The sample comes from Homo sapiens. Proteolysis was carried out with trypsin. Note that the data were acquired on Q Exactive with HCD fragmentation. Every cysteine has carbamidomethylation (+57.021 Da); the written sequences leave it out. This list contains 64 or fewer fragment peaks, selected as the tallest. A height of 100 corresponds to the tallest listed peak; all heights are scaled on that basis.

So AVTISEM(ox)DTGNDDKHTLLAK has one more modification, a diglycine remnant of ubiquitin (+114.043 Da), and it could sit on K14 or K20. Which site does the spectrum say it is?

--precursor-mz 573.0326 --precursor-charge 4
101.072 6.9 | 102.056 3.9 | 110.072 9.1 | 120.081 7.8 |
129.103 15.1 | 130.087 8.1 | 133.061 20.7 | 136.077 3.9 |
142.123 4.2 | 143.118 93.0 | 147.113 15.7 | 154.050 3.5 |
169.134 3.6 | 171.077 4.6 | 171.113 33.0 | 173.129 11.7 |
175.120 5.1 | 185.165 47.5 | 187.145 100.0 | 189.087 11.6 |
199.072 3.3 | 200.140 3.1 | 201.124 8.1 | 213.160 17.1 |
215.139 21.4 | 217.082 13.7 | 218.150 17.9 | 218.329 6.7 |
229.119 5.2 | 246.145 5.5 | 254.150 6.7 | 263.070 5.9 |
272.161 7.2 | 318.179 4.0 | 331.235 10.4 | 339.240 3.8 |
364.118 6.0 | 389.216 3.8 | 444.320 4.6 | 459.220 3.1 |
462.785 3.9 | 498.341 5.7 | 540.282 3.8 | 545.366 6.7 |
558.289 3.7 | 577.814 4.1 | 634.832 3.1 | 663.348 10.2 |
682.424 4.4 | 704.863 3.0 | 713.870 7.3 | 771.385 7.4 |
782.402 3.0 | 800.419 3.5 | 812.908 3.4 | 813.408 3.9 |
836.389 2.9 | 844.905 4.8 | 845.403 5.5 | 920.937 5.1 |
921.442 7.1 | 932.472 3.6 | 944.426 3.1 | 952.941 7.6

The modification resides on K14; written in full, AVTISEM(ox)DTGNDDK(gg)HTLLAK. With the modification on K14 there is a fit to y1 at 147.113, y2 at 218.150 and y3 at 331.235; with it on K20 there is not.

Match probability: 0.99
Marked peaks: y1 147.113 | y2 218.150 | y3 331.235 | y4 444.320 | y5 545.366 | y6 682.424 | y7^2 462.785 | y9^2 577.814 | y10^2 634.832 | y11^2 663.348 | y12^2 713.870 | y13^2 771.385 | y14^2 844.905 | y16^2 952.941 | b2 171.113 | b3 272.161 | y1-H2O 129.103 | y1-NH3 130.087 | y2-H2O 200.140 | y2-NH3 201.124 | y12-H2O^2 704.863 | y14-CH4SO^2 812.908 | y14-NH3^2 836.389 | y16-CH4SO^2 920.937 | y16-NH3^2 944.426 | b3-H2O 254.150 | a2 143.118 | internal-TI-CO 187.145 | internal-SE-CO 189.087 | internal-SE-H2O 199.072 | internal-TI 215.139 | internal-SE 217.082 | internal-M(ox)D 263.070 | internal-SEM(ox) 364.118 | E immonium 102.056 | H immonium 110.072 | y14-CH4SO^2 iso1 813.408 | y14^2 iso1 845.403 | y16-CH4SO^2 iso1 921.442